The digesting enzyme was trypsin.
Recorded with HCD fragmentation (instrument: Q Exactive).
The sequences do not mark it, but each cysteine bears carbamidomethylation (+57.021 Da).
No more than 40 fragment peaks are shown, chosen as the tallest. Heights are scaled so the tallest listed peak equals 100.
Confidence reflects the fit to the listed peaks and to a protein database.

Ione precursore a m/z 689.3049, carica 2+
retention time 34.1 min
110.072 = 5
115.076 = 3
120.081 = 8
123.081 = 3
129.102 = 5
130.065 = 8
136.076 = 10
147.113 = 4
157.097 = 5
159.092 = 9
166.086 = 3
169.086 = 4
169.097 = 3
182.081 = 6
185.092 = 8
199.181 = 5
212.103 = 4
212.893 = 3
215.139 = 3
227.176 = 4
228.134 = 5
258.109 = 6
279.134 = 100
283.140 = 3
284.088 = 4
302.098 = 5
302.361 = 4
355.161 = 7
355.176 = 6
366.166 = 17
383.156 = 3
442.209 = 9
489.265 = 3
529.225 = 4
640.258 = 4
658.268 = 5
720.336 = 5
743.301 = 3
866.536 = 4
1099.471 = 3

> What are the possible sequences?
EGDVQEPAWSPY
Match probability: 0.99

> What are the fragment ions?
182.08 → y1+
279.13 → y2+
366.17 → y3+
720.34 → y6+
302.10 → b3+
529.23 → b5+
658.27 → b6+
1099.47 → b10+
284.09 → b3-H2O+
383.16 → b4-H2O+
640.26 → b6-H2O+
157.10 → SP-CO internal
169.10 → PA internal
185.09 → SP internal
228.13 → VQ internal
258.11 → QE internal
355.16 → QEP internal
355.18 → PAW internal
442.21 → PAWS internal
136.08 → Imm-Y
159.09 → Imm-W

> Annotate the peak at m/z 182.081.
mz=182.081; ion=y1+; description=the last residue (Y), charge 1+

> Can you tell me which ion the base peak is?
The ion observed at m/z 279.134 is y2+. It represents the last 2 residues (PY), charge 1+.